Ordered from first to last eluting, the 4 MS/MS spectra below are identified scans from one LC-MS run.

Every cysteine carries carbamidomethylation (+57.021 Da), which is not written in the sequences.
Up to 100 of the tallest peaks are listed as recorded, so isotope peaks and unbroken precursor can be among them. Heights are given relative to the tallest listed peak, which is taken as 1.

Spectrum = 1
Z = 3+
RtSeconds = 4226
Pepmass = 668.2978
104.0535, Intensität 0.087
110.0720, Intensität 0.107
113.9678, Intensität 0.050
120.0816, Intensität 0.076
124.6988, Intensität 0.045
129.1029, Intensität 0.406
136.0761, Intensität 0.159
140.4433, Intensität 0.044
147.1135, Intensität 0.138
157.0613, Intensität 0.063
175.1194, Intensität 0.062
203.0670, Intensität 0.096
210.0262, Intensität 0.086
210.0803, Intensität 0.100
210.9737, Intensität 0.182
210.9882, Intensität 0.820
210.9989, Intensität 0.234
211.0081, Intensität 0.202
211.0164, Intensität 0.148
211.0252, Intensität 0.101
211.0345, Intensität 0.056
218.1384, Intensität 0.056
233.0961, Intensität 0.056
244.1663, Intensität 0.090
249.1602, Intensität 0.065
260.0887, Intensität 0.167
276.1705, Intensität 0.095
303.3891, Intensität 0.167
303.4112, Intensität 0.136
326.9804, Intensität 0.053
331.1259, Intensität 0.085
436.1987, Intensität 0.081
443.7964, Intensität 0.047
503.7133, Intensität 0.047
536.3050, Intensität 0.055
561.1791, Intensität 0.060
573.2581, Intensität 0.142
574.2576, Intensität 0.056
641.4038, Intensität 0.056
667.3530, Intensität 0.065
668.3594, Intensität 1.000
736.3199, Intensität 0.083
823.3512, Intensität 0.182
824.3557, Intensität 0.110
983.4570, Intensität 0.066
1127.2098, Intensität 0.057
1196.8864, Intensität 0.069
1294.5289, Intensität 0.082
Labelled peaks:
175.1194: y(1) +R
276.1705: y(2) +T
436.1987: y(3) +C
573.2581: y(4) +H
736.3199: y(5) +Y
823.3512: y(6) +S
1294.5289: y(10)
203.0670: b(2) +SD
260.0887: b(3) +G
331.1259: b(4) +A
104.0535: immonium M
110.0720: immonium H
120.0816: immonium F
136.0761: immonium Y
574.2576: y(4) isotope
824.3557: y(6) isotope
Top hit: SDGAFKTPENMSYHCTR isolated at M+2 (high)
Mods: only the fixed ones; Monoisotopic mass: 1999.8516 Da; Intensity explained: 26%

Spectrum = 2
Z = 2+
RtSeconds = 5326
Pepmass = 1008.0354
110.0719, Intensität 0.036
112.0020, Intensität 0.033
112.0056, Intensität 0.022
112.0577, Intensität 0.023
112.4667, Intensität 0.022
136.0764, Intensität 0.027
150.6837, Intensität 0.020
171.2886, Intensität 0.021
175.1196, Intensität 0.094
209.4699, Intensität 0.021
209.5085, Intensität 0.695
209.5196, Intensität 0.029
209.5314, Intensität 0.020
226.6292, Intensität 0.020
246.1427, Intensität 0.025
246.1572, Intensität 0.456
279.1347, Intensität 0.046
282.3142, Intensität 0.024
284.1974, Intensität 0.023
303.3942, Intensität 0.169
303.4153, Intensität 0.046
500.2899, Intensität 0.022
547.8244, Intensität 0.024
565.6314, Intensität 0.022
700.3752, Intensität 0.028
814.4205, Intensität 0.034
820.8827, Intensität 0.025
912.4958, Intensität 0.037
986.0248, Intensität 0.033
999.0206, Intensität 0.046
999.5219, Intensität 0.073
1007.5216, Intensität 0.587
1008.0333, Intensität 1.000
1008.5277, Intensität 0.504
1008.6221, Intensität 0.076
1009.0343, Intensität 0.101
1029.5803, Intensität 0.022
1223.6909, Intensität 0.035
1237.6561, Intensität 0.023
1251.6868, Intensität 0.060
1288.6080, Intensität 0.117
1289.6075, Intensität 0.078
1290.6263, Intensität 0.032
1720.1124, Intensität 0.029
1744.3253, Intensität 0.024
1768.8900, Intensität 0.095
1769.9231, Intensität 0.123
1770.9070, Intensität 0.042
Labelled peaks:
175.1196: y(1) +R
246.1572: y(2) +A
700.3752: b(7)
814.4205: b(8) +N
1251.6868: b(12)
1768.8900: b(17)
1223.6909: a(12)
999.0206: prec-NH3 2+
999.5219: prec-NH3 2+ isotope
Top hit: RGAGTKENPNLIPSAFDAR isolated at M+1 (fairly high)
Mods: none; Monoisotopic mass: 2013.0392 Da; Intensity explained: 18%; Protein: RH49324p (COX5B, Q86NN8); Location: 96-114; Protein's organism: Drosophila melanogaster

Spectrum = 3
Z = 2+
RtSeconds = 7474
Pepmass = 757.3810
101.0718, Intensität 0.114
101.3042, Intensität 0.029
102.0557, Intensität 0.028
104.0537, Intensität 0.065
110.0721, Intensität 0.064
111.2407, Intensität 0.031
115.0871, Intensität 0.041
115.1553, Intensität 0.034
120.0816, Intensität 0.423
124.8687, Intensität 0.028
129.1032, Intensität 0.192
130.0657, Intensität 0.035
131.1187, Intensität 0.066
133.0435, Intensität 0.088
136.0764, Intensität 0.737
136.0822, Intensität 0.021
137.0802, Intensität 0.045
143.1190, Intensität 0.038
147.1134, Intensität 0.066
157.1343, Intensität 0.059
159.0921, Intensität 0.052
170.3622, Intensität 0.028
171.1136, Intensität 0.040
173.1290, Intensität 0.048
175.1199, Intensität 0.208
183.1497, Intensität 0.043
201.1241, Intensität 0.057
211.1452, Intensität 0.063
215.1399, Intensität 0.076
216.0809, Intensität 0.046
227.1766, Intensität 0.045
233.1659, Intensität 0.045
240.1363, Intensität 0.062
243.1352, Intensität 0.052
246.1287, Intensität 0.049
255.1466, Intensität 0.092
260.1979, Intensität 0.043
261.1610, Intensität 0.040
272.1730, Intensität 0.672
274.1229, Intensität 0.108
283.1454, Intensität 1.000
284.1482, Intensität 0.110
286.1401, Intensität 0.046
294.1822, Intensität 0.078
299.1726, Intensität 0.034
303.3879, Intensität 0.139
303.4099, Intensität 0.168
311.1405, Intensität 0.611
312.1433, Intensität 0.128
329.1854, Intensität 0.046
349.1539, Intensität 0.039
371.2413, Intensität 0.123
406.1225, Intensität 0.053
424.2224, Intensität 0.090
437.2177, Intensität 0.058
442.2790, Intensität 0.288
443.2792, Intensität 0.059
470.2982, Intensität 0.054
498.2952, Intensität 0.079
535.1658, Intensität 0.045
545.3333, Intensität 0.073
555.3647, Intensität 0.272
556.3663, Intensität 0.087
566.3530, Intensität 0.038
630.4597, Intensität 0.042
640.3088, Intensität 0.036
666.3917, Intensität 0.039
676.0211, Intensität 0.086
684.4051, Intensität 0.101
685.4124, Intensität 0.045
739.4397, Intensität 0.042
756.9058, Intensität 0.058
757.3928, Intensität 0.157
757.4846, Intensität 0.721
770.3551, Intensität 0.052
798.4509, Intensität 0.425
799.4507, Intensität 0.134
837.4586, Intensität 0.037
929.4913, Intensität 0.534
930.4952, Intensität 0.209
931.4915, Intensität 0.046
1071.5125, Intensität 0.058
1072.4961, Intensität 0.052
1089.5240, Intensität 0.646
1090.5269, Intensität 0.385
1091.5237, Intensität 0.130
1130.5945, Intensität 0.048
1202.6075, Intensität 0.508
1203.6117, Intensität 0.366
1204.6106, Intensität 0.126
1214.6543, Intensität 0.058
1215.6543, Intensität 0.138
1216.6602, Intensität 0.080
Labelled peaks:
175.1199: y(1) +R
272.1730: y(2) +P
371.2413: y(3) +V
442.2790: y(4) +A
555.3647: y(5) +I
684.4051: y(6) +E
798.4509: y(7) +N
929.4913: y(8) +M
1089.5240: y(9) +C
1202.6075: y(10) +L
311.1405: b(2) +YF
424.2224: b(3) +L
255.1466: y(2)-NH3
666.3917: y(6)-H2O
1071.5125: y(9)-H2O
1072.4961: y(9)-NH3
283.1454: a(2)
143.1190: internal-AV-CO
171.1136: internal-AV
215.1399: internal-EI-CO
233.1659: internal-FL-CO
243.1352: internal-EI
246.1287: internal-LC-CO
261.1610: internal-FL
274.1229: internal-LC
406.1225: internal-CMN
535.1658: internal-CMNE
102.0557: immonium E
104.0537: immonium M
120.0816: immonium F
133.0435: immonium C(cam)
136.0764: immonium Y
137.0802: immonium Y isotope
284.1482: a(2) isotope
312.1433: b(2) isotope
443.2792: y(4) isotope
556.3663: y(5) isotope
685.4124: y(6) isotope
799.4507: y(7) isotope
930.4952: y(8) isotope
931.4915: y(8) 2nd isotope
1090.5269: y(9) isotope
1091.5237: y(9) 2nd isotope
1203.6117: y(10) isotope
1204.6106: y(10) 2nd isotope
Top hit: YFLCMNEIAVPR isolated at M+1 (fairly high)
Mods: only the fixed ones; Monoisotopic mass: 1511.7265 Da; Intensity explained: 72%

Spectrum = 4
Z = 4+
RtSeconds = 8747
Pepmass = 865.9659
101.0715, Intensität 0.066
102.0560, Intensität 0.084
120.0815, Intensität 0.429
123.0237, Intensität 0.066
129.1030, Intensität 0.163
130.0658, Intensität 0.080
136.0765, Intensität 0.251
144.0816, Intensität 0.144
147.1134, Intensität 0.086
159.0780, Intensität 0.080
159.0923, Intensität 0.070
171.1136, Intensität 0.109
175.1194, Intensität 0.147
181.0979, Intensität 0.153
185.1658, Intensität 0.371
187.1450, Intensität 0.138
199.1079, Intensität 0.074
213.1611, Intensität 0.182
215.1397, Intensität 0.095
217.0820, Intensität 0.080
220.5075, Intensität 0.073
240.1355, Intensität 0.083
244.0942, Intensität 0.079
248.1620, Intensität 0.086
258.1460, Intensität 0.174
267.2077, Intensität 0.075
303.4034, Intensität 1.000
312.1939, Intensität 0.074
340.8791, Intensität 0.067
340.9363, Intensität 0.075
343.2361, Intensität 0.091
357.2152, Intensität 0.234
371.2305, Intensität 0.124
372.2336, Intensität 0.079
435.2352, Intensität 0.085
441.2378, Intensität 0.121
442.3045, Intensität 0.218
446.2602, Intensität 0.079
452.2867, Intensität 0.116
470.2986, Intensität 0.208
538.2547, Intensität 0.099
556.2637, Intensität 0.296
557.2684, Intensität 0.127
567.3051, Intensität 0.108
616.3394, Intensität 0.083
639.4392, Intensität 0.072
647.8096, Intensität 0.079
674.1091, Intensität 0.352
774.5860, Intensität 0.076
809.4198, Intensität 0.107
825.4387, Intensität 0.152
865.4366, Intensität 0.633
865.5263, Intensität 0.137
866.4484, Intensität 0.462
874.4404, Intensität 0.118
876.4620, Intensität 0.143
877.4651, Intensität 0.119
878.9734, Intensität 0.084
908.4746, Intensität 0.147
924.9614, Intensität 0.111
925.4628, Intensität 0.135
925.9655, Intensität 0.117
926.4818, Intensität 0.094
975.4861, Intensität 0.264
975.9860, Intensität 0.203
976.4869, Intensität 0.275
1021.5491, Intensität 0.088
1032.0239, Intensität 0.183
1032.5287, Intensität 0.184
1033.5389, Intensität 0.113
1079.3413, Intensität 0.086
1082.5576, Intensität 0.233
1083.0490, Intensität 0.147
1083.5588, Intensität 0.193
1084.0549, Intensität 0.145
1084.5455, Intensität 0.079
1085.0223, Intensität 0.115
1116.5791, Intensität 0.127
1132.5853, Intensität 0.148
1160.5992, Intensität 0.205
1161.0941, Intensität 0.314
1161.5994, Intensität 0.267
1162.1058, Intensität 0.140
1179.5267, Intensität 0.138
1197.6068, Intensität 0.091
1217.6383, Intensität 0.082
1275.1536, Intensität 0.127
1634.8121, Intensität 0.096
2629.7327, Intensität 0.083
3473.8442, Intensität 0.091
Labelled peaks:
175.1194: y(1) +R
435.2352: y(3) +PY
1132.5853: y(8)
616.3394: y(9) 2+ +V
874.4404: y(13) 2+
924.9614: y(14) 2+ +T
975.4861: y(15) 2+ +T
1032.0239: y(16) 2+ +L
1082.5576: y(17) 2+ +T
1160.5992: y(19) 2+ +GV
213.1611: b(2) +VL
371.2305: b(4) +TG
470.2986: b(5) +V
452.2867: b(5)-H2O
185.1658: a(2)
343.2361: a(4)
442.3045: a(5)
240.1355: internal-TGV-H2O
258.1460: internal-TGV
312.1939: internal-PTL
441.2378: internal-PTLE
556.2637: internal-PTLED
101.0715: immonium Q
102.0560: immonium E
136.0765: immonium Y
159.0923: immonium W
557.2684: internal-PTLED isotope
925.4628: y(14) 2+ isotope
925.9655: y(14) 2+ 2nd isotope
975.9860: y(15) 2+ isotope
976.4869: y(15) 2+ 2nd isotope
1032.5287: y(16) 2+ isotope
1161.0941: y(19) 2+ isotope
1161.5994: y(19) 2+ 2nd isotope
1162.1058: y(19) 2+ 3rd isotope
Top hit: VLTGVPTLEDLGVTLTTMEQQVPW[Oxidation]ELRPYR isolated at M+3 (fairly high)
Mods: oxidation on W24; Monoisotopic mass: 3456.7963 Da; Intensity explained: 42%

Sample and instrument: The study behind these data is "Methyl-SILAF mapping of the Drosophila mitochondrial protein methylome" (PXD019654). Species sampled: Drosophila melanogaster. Protein cleavage by trypsin. The experiment used HCD for fragmentation.